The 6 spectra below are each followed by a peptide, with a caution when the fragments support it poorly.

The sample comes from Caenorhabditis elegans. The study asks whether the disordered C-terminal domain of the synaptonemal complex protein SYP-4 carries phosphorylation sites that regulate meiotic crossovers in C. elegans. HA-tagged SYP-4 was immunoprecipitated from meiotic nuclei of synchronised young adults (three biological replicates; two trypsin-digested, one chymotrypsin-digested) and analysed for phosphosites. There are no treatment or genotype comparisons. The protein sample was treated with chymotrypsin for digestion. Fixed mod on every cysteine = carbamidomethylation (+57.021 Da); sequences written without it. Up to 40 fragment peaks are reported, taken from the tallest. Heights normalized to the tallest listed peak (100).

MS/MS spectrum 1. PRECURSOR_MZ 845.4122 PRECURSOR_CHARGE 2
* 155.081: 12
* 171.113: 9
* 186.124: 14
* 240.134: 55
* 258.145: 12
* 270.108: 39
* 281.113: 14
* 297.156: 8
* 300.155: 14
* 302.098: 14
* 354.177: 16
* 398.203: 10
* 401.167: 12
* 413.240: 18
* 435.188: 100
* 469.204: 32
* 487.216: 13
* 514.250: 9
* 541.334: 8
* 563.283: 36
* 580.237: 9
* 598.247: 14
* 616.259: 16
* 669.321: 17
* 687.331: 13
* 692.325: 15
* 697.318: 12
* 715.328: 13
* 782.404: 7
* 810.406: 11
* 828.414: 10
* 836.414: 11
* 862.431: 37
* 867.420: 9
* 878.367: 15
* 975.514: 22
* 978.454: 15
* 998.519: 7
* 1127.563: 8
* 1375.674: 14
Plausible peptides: {"EGKGDEVIGIEKPGDF": "90%"}
PTMs: none | Elemental formula: C74H116N18O27 | Calculated mass: 1688.8257 Da | Share of listed intensity explained: 89% | Protein match: DNaJ domain (Prokaryotic heat shock protein) (dnj-12, O45502) | Residues whose order the peaks leave open: E1-K3, G4-D5, G9-I10, P13-G14, D15-F16
Fragment assignments:
* 155.081: 12 "internal PG"
* 171.113: 9 "internal IG"
* 186.124: 14 "internal GK"
* 240.134: 55 "internal EK-H2O"
* 258.145: 12 "internal EK"
* 270.108: 39 "internal PGD"
* 281.113: 14 "y2"
* 297.156: 8 "b3-H2O"
* 300.155: 14 "internal GIE"
* 302.098: 14 "internal GDE"
* 354.177: 16 "b4-H2O"
* 398.203: 10 "internal KPGD"
* 401.167: 12 "internal GDEV"
* 413.240: 18 "internal IGIE"
* 435.188: 100 "y4"
* 469.204: 32 "b5-H2O"
* 487.216: 13 "b5"
* 514.250: 9 "n/a"
* 541.334: 8 "n/a"
* 563.283: 36 "y5"
* 580.237: 9 "n/a"
* 598.247: 14 "b6-H2O"
* 616.259: 16 "b6"
* 669.321: 17 "n/a"
* 687.331: 13 "a7"
* 692.325: 15 "y6"
* 697.318: 12 "b7-H2O"
* 715.328: 13 "b7"
* 782.404: 7 "n/a"
* 810.406: 11 "b8-H2O"
* 828.414: 10 "b8"
* 836.414: 11 "precursor-H2O++"
* 862.431: 37 "y8"
* 867.420: 9 "b9-H2O"
* 878.367: 15 "n/a"
* 975.514: 22 "y9"
* 978.454: 15 "n/a"
* 998.519: 7 "b10"
* 1127.563: 8 "b11"
* 1375.674: 14 "y13"

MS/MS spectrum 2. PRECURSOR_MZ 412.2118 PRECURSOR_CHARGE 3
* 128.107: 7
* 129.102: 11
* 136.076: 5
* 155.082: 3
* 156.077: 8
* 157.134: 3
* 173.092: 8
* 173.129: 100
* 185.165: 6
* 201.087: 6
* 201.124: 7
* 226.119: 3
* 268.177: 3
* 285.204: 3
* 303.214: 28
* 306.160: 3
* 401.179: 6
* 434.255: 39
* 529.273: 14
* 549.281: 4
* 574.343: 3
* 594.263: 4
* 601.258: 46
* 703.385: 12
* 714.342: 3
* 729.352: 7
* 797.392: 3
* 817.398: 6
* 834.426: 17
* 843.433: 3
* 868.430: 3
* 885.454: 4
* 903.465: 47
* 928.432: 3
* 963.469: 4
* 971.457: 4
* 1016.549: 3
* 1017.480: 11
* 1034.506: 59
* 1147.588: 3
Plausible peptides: {"SIAEERDKRM": "99%"}
PTMs: none | Elemental formula: C49H87N17O18S | Calculated mass: 1233.6136 Da | Share of listed intensity explained: 57% | Protein match: Small ribosomal subunit protein eS4 (rps-4, Q9N3X2) | Residues whose order the peaks leave open: E5-R6, R9-M10
Fragment assignments:
* 128.107: 7 "n/a"
* 129.102: 11 "n/a"
* 136.076: 5 "n/a"
* 155.082: 3 "n/a"
* 156.077: 8 "n/a"
* 157.134: 3 "n/a"
* 173.092: 8 "internal AE-CO"
* 173.129: 100 "a2"
* 185.165: 6 "n/a"
* 201.087: 6 "internal AE"
* 201.124: 7 "b2"
* 226.119: 3 "n/a"
* 268.177: 3 "n/a"
* 285.204: 3 "internal KR"
* 303.214: 28 "n/a"
* 306.160: 3 "y2"
* 401.179: 6 "internal ERD"
* 434.255: 39 "y3"
* 529.273: 14 "internal ERDK"
* 549.281: 4 "y4"
* 574.343: 3 "n/a"
* 594.263: 4 "n/a"
* 601.258: 46 "n/a"
* 703.385: 12 "n/a"
* 714.342: 3 "n/a"
* 729.352: 7 "n/a"
* 797.392: 3 "n/a"
* 817.398: 6 "y6-NH3"
* 834.426: 17 "y6"
* 843.433: 3 "n/a"
* 868.430: 3 "n/a"
* 885.454: 4 "n/a"
* 903.465: 47 "n/a"
* 928.432: 3 "n/a"
* 963.469: 4 "y7"
* 971.457: 4 "n/a"
* 1016.549: 3 "n/a"
* 1017.480: 11 "y8-NH3"
* 1034.506: 59 "y8"
* 1147.588: 3 "y9"

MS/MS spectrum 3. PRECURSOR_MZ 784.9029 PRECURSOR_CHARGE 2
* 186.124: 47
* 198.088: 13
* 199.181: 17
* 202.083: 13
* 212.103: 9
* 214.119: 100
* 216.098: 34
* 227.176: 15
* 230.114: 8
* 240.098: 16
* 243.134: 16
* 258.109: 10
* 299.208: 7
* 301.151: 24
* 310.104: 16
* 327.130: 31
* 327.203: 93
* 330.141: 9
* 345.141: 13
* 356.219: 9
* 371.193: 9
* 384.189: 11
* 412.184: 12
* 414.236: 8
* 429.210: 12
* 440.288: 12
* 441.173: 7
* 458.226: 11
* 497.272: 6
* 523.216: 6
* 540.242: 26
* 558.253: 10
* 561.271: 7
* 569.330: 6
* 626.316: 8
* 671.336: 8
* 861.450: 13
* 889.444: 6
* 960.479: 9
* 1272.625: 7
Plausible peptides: {"NTLKDM(+15.99)GIATGATIF": "60%", "something unlisted": "40%"}
Fragment assignments:
* 186.124: 47 "n/a"
* 198.088: 13 "b2-H2O"
* 199.181: 17 "n/a"
* 202.083: 13 "n/a"
* 212.103: 9 "n/a"
* 214.119: 100 "n/a"
* 216.098: 34 "b2"
* 227.176: 15 "n/a"
* 230.114: 8 "n/a"
* 240.098: 16 "n/a"
* 243.134: 16 "n/a"
* 258.109: 10 "n/a"
* 299.208: 7 "n/a"
* 301.151: 24 "n/a"
* 310.104: 16 "n/a"
* 327.130: 31 "n/a"
* 327.203: 93 "n/a"
* 330.141: 9 "n/a"
* 345.141: 13 "n/a"
* 356.219: 9 "n/a"
* 371.193: 9 "n/a"
* 384.189: 11 "n/a"
* 412.184: 12 "n/a"
* 414.236: 8 "n/a"
* 429.210: 12 "n/a"
* 440.288: 12 "n/a"
* 441.173: 7 "n/a"
* 458.226: 11 "n/a"
* 497.272: 6 "n/a"
* 523.216: 6 "n/a"
* 540.242: 26 "n/a"
* 558.253: 10 "n/a"
* 561.271: 7 "n/a"
* 569.330: 6 "n/a"
* 626.316: 8 "n/a"
* 671.336: 8 "n/a"
* 861.450: 13 "a8"
* 889.444: 6 "b8"
* 960.479: 9 "b9"
* 1272.625: 7 "b13-H2O"

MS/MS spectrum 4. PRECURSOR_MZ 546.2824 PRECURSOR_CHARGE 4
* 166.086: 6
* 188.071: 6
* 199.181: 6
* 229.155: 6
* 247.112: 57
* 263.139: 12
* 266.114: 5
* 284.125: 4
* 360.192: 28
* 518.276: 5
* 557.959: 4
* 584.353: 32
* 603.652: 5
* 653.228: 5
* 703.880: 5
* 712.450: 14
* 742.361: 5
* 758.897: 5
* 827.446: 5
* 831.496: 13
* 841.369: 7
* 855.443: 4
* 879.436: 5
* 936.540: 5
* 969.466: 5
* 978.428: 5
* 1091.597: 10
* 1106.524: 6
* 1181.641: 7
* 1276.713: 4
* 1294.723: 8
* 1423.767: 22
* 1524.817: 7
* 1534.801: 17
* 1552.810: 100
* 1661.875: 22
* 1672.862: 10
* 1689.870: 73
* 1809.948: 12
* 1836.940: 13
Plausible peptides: {"RKIADKHSSASLEEHFVPM": "99%"}
PTMs: none | Elemental formula: C95H152N28O29S | Calculated mass: 2181.1001 Da | Share of listed intensity explained: 71% | Protein match: Probable serine/threonine-protein phosphatase PP2A regulatory subunit (paa-1, Q09543) | Residues whose order the peaks leave open: R1-D5, H7-S8, S9-S11, P18-M19
Fragment assignments:
* 166.086: 6 "n/a"
* 188.071: 6 "n/a"
* 199.181: 6 "n/a"
* 229.155: 6 "n/a"
* 247.112: 57 "y2"
* 263.139: 12 "n/a"
* 266.114: 5 "n/a"
* 284.125: 4 "n/a"
* 360.192: 28 "n/a"
* 518.276: 5 "b14+++"
* 557.959: 4 "n/a"
* 584.353: 32 "b5"
* 603.652: 5 "n/a"
* 653.228: 5 "n/a"
* 703.880: 5 "b13-NH3++"
* 712.450: 14 "b6"
* 742.361: 5 "n/a"
* 758.897: 5 "n/a"
* 827.446: 5 "n/a"
* 831.496: 13 "b7-H2O"
* 841.369: 7 "n/a"
* 855.443: 4 "n/a"
* 879.436: 5 "n/a"
* 936.540: 5 "b8"
* 969.466: 5 "n/a"
* 978.428: 5 "n/a"
* 1091.597: 10 "n/a"
* 1106.524: 6 "n/a"
* 1181.641: 7 "b11"
* 1276.713: 4 "b12-H2O"
* 1294.723: 8 "b12"
* 1423.767: 22 "b13"
* 1524.817: 7 "a14"
* 1534.801: 17 "b14-H2O"
* 1552.810: 100 "b14"
* 1661.875: 22 "a15"
* 1672.862: 10 "n/a"
* 1689.870: 73 "b15"
* 1809.948: 12 "n/a"
* 1836.940: 13 "b16"

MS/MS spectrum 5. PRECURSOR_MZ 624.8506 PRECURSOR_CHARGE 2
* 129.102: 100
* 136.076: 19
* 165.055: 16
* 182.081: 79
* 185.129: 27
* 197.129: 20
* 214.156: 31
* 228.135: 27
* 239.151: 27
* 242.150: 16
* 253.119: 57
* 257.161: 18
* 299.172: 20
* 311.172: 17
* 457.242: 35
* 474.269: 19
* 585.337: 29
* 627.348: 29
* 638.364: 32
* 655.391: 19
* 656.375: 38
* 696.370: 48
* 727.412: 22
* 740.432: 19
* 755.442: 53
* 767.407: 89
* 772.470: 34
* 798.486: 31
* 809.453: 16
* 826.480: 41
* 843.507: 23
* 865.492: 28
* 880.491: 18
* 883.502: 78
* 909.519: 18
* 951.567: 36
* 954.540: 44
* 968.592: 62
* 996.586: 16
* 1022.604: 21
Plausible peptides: {"KQAEKAVQIAY": "99%"}
PTMs: none | Elemental formula: C56H93N15O17 | Calculated mass: 1247.6874 Da | Share of listed intensity explained: 44% | Protein match: Probable rRNA-processing protein EBP2 homolog (C18A3.3, Q09958) | Residues whose order the peaks leave open: K1-Q2, A3-E4
Fragment assignments:
* 129.102: 100 "n/a"
* 136.076: 19 "imm Y"
* 165.055: 16 "n/a"
* 182.081: 79 "y1"
* 185.129: 27 "n/a"
* 197.129: 20 "n/a"
* 214.156: 31 "n/a"
* 228.135: 27 "n/a"
* 239.151: 27 "b2-H2O"
* 242.150: 16 "n/a"
* 253.119: 57 "y2"
* 257.161: 18 "b2"
* 299.172: 20 "internal AVQ"
* 311.172: 17 "b3-NH3"
* 457.242: 35 "b4"
* 474.269: 19 "n/a"
* 585.337: 29 "b5"
* 627.348: 29 "n/a"
* 638.364: 32 "b6-H2O"
* 655.391: 19 "n/a"
* 656.375: 38 "b6"
* 696.370: 48 "n/a"
* 727.412: 22 "n/a"
* 740.432: 19 "n/a"
* 755.442: 53 "b7"
* 767.407: 89 "n/a"
* 772.470: 34 "n/a"
* 798.486: 31 "n/a"
* 809.453: 16 "n/a"
* 826.480: 41 "n/a"
* 843.507: 23 "n/a"
* 865.492: 28 "b8-H2O"
* 880.491: 18 "n/a"
* 883.502: 78 "b8"
* 909.519: 18 "n/a"
* 951.567: 36 "n/a"
* 954.540: 44 "n/a"
* 968.592: 62 "a9"
* 996.586: 16 "b9"
* 1022.604: 21 "n/a"

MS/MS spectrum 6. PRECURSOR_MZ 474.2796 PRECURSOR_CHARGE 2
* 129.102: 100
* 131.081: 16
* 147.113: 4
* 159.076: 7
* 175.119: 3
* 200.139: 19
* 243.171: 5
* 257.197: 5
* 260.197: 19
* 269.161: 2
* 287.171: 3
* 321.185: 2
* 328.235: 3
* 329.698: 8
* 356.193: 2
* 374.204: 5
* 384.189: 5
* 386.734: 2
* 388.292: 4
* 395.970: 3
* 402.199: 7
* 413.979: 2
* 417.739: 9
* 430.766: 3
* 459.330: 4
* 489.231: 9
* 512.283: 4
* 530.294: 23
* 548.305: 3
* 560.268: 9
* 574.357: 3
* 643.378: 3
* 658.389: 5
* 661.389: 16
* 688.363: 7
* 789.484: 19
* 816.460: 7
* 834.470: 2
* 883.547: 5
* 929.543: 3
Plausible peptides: {"SAKSDAKKL": "99%"}
PTMs: none | Elemental formula: C40H74N12O14 | Calculated mass: 946.5447 Da | Share of listed intensity explained: 50% | Protein match: Large ribosomal subunit protein eL8 (rpl-7A, Q966C6) | Residues whose order the peaks leave open: none
Fragment assignments:
* 129.102: 100 "n/a"
* 131.081: 16 "a2"
* 147.113: 4 "n/a"
* 159.076: 7 "b2"
* 175.119: 3 "n/a"
* 200.139: 19 "internal AK"
* 243.171: 5 "y2-NH3"
* 257.197: 5 "internal KK"
* 260.197: 19 "y2"
* 269.161: 2 "b3-H2O"
* 287.171: 3 "b3"
* 321.185: 2 "n/a"
* 328.235: 3 "internal AKK"
* 329.698: 8 "n/a"
* 356.193: 2 "b4-H2O"
* 374.204: 5 "b4"
* 384.189: 5 "n/a"
* 386.734: 2 "y7-NH3++"
* 388.292: 4 "y3"
* 395.970: 3 "n/a"
* 402.199: 7 "internal AKSD"
* 413.979: 2 "n/a"
* 417.739: 9 "n/a"
* 430.766: 3 "y8++"
* 459.330: 4 "y4"
* 489.231: 9 "b5"
* 512.283: 4 "n/a"
* 530.294: 23 "n/a"
* 548.305: 3 "n/a"
* 560.268: 9 "b6"
* 574.357: 3 "y5"
* 643.378: 3 "y6-H2O"
* 658.389: 5 "n/a"
* 661.389: 16 "y6"
* 688.363: 7 "b7"
* 789.484: 19 "y7"
* 816.460: 7 "b8"
* 834.470: 2 "n/a"
* 883.547: 5 "n/a"
* 929.543: 3 "n/a"